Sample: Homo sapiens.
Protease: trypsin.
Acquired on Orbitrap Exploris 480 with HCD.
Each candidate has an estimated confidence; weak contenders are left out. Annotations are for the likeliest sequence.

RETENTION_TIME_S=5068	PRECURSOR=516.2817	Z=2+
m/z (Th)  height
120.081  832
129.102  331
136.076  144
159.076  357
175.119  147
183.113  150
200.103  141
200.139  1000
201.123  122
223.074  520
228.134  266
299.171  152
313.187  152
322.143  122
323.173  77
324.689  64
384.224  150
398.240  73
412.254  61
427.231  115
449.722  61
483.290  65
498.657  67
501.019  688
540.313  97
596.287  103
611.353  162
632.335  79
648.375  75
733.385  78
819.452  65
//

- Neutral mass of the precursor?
  1030.549 Da [(m/z − 1.00728) × 2].

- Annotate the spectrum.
  y2 +M(ox)G (223.074), y3 +V (322.143), y7 (733.385), b2 +NI (228.134), b3 +A (299.171), b4 +Q (427.231), b5 +I (540.313), b6 +A (611.353), y2-CH4SO (159.076), a2 (200.139), int. IAQ (313.187), int. AQIA (384.224), int. QIAV (412.254)

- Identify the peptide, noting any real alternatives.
  NIAQIAVVM(ox)G
Confidence in the match: very strong, 99%

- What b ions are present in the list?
  b2, b3, b4, b5 and b6.

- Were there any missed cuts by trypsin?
  Count: 0.

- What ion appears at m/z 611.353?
  The peak at m/z 611.353 comes from b6, that is, the first 6 residues (NIAQIA), charge 1+.

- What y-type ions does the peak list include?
  y2, y3 and y7.